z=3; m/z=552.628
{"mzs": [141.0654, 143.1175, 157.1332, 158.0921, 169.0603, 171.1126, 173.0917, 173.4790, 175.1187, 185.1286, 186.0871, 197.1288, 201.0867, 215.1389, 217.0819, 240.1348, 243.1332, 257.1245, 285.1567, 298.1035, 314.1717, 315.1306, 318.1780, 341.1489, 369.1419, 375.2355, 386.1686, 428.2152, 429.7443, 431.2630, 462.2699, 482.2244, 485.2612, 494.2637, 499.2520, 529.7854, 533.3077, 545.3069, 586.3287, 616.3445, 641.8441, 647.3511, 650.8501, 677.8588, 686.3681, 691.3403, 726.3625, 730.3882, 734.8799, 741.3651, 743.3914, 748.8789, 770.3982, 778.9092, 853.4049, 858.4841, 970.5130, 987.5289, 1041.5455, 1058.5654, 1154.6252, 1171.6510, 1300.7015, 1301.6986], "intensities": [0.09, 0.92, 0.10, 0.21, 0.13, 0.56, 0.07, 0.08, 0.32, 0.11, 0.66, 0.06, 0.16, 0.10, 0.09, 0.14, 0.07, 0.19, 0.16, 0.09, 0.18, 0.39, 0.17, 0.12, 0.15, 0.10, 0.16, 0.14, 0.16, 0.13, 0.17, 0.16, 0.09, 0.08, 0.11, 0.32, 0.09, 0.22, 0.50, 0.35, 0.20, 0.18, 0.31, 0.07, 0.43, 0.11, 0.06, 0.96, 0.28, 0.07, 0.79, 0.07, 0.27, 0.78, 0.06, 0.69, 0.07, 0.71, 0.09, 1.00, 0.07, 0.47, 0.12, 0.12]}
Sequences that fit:
- VANAELAEKNANLE[Methyl]R: 0.90
Cleavages seen: 14 of 14; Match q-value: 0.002; Organism: Mytilus edulis; Measured neutral mass: 1654.862 Da; Residues the ladder does not order: none
Interpreted peaks: y9 (1058.57); y6 (730.39); a2 (143.12); y13++ (743.39); y14++ (778.91); y8 (987.53); y7 (858.48); internal AN (186.09); b2 (171.11); y10++ (586.33); y10 (1171.65); y12++ (686.37); internal NAE (315.13); y5 (616.34); y1 (175.12); y9++ (529.79); y11++ (650.85); y13-NH3++ (734.88); y14-NH3++ (770.40); y4 (545.31); y1-NH3 (158.09); y11-H2O++ (641.84); internal ANA (257.12); internal AEL (314.17); y2 (318.18); b3 (285.16); internal AE (201.09); internal ANAE (386.17); y7++ (429.74); internal NAEL (428.22); y3 (431.26); y11 M+1 (1301.70); y11 (1300.70); internal LA (185.13); internal LA-CO (157.13); internal EL-CO (215.14); y8-H2O++ (485.26); y9-NH3 (1041.55); y8++ (494.26); y12-NH3++ (677.86); internal AE-CO (173.09); internal EL (243.13); y10-NH3 (1154.63)

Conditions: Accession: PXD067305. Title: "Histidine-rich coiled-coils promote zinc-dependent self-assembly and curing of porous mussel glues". Material from Mytilus edulis was analysed. Enzyme used for proteolysis: trypsin. MS used: Orbitrap Fusion.